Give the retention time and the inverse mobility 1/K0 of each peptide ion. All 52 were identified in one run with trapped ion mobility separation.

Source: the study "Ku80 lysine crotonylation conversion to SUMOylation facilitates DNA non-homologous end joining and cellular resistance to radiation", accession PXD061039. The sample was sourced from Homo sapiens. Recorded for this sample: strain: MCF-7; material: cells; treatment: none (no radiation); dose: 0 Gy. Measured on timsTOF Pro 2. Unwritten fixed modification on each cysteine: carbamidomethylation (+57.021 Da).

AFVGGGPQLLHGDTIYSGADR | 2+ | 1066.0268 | 43.5 min | 1.250
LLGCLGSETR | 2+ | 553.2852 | 21.7 min | 0.893
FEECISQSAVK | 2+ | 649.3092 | 17.8 min | 0.990
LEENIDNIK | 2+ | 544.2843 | 17.6 min | 0.876
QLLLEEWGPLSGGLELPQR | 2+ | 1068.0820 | 81.0 min | 1.222
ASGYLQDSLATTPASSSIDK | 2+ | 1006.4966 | 38.5 min | 1.179
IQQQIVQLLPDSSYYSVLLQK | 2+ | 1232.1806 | 79.5 min | 1.307
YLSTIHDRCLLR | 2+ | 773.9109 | 26.8 min | 1.105
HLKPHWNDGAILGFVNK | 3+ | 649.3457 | 35.3 min | 0.918
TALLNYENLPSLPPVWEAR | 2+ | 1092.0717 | 79.2 min | 1.253
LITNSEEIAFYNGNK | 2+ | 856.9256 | 39.4 min | 1.090
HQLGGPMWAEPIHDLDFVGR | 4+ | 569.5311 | 61.3 min | 0.854
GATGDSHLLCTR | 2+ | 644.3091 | 7.8 min | 0.965
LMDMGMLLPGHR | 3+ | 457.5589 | 51.0 min | 0.807
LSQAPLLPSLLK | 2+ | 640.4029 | 61.2 min | 0.965
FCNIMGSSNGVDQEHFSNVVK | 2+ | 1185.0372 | 39.5 min | 1.286
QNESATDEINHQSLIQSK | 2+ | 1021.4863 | 18.5 min | 1.183
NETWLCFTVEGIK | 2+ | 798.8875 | 68.1 min | 1.047
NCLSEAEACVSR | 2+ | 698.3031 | 20.1 min | 0.971
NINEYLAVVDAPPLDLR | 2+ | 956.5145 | 77.1 min | 1.166
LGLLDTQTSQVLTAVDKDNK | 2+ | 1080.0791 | 54.1 min | 1.302
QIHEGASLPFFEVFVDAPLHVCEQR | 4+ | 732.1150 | 79.0 min | 0.983
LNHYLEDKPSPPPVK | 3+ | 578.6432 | 14.8 min | 0.842
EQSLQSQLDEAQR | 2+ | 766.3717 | 18.9 min | 1.012
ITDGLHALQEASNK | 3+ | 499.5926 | 20.2 min | 0.789
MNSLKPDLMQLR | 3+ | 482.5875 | 35.2 min | 0.781
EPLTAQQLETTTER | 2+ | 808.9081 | 25.7 min | 1.062
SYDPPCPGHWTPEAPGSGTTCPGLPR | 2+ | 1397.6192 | 40.8 min | 1.331
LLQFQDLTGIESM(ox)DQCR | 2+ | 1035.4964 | 59.7 min | 1.182
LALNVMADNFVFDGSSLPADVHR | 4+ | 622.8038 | 75.5 min | 0.927
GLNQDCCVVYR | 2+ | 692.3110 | 16.3 min | 0.973
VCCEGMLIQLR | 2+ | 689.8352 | 42.8 min | 0.997
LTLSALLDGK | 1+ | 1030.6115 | 55.8 min | 1.294
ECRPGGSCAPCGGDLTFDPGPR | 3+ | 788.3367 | 27.6 min | 0.918
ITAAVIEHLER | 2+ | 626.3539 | 28.1 min | 0.996
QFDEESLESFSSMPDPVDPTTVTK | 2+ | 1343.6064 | 69.7 min | 1.326
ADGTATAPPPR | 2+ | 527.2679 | 1.9 min | 0.849
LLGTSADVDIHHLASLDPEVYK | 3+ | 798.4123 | 58.4 min | 1.007
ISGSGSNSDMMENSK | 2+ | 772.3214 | 7.1 min | 1.008
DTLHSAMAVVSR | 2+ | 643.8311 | 30.6 min | 0.968
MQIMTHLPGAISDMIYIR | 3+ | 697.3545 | 74.3 min | 0.995
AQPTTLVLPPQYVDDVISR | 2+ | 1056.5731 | 70.8 min | 1.248
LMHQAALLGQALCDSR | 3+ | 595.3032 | 37.0 min | 0.840
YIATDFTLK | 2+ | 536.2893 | 37.8 min | 0.871
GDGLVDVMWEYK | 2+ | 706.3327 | 61.5 min | 1.005
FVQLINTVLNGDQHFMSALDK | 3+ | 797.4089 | 80.2 min | 0.968
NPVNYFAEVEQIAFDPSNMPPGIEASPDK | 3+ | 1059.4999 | 84.0 min | 1.041
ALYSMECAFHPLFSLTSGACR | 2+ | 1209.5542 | 73.6 min | 1.341
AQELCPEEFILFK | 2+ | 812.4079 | 73.1 min | 1.070
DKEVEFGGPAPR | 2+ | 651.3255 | 12.2 min | 0.936
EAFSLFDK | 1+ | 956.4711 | 40.8 min | 1.244
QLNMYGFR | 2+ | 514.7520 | 30.8 min | 0.877